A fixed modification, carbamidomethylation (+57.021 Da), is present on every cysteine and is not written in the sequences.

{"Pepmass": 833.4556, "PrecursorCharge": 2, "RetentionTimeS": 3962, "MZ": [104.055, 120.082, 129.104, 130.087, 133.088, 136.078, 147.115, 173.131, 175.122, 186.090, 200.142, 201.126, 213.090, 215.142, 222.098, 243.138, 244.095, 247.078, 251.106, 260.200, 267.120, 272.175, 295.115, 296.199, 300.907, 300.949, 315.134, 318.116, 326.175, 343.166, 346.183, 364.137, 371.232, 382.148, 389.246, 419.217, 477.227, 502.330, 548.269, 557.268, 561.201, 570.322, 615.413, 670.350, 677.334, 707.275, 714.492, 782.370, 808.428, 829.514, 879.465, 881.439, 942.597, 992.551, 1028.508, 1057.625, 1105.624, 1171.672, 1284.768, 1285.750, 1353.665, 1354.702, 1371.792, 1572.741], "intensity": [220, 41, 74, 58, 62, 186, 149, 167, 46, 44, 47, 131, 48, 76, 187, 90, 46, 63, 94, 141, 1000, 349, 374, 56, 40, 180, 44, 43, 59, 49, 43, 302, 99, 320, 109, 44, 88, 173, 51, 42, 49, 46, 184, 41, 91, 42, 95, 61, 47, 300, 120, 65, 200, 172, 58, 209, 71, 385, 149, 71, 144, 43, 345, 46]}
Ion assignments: 104.055 = M immonium, 129.104 = y1-H2O, 130.087 = y1-NH3, 136.078 = Y immonium, 147.115 = y1, 173.131 = internal-SL-CO, 201.126 = internal-SL, 215.142 = internal-LE-CO, 243.138 = internal-LE, 251.106 = internal-YS, 260.200 = y2, 267.120 = a2, 295.115 = b2, 343.166 = internal-LND, 364.137 = b3-H2O, 371.232 = y3-H2O, 382.148 = b3, 389.246 = y3, 477.227 = b4-H2O, 502.330 = y4, 615.413 = y5, 707.275 = b6-NH3, 714.492 = y6, 829.514 = y7, 942.597 = y8, 1057.625 = y9, 1171.672 = y10, 1284.768 = y11, 1371.792 = y12
Candidate: MYSLNDIDVLLEIK, 0.99
Modified residues: none; Molecular formula: C75H124N16O24S; Precursor error: +16.3 ppm; Explained intensity: 69%; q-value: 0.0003; Observed mass: 1664.897 Da; Stretches of unproven order: M1-Y2
Looks chimeric with: MDANEIIAFIANSEK (2+), giving 247.078 = b2, 318.116 = b3, 561.201 = b5, 808.428 = y7, 879.465 = y8, 992.551 = y9

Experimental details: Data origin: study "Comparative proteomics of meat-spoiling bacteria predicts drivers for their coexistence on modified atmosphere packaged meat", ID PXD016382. The sample: material: bacterial cells; medium: meat simulation medium; time: exponential growth phase. The proteins had been digested by trypsin. Fragment spectra were generated by HCD and measured on Q Exactive HF-X.